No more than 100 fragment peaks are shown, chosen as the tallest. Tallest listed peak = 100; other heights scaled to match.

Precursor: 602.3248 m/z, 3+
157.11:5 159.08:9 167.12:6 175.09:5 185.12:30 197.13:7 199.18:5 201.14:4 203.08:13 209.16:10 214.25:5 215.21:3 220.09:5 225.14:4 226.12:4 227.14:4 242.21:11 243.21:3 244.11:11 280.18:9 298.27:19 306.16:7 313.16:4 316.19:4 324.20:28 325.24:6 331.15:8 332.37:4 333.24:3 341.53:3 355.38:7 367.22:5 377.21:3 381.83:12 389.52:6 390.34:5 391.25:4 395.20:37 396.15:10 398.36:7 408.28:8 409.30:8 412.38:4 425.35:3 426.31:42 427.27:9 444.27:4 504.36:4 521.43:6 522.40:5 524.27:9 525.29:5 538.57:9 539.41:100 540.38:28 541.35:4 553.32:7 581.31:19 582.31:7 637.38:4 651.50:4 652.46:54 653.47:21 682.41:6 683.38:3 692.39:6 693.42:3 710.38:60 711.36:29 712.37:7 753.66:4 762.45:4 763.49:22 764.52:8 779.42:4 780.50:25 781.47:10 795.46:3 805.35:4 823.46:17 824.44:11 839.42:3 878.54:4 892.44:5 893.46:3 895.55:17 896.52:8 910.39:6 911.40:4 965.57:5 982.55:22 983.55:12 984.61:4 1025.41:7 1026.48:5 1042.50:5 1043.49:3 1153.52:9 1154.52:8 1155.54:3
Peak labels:
185.12	y1
298.27	y2
426.31	y3
539.41	y4
652.46	y5
780.50	y6
895.55	y7
982.55	y8
324.20	b3
395.20	b4
581.31	b5
710.38	b6
823.46	b7
412.38	b7(2+)
910.39	b8
1025.41	b9
1153.52	b10
167.12	y1-H2O
280.18	y2-H2O
408.28	y3-H2O
763.49	y6-NH3
306.16	b3-H2O
377.21	b4-H2O
692.39	b6-H2O
892.44	b8-H2O
159.08	immonium W
396.15	b4 13C
427.27	y3 13C
540.38	y4 13C
582.31	b5 13C
653.47	y5 13C
693.42	b6-H2O 13C
711.36	b6 13C
764.52	y6-NH3 13C
781.47	y6 13C
824.44	b7 13C
893.46	b8-H2O 13C
896.52	y7 13C
911.40	b8 13C
983.55	y8 13C
1026.48	b9 13C
1154.52	b10 13C
Suggested sequence: SVHAWEISDQLLQIR[+10.0083] (0.99)
Precursor error: +1.0 ppm; Matched intensity: 71%; Bonds covered: 12 of 14; Protein: Transportin-3 (TNPO3, Q9Y5L0); Residues: 40-54; Protein's organism: Homo sapiens; Order taken from the database: S1-H3

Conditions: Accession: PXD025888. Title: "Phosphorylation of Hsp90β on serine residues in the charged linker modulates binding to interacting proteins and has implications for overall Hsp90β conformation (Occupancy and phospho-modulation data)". Source species: Homo sapiens. Spectra were acquired on Orbitrap Fusion. MS2 resolution: low (0.5 m/z tolerance).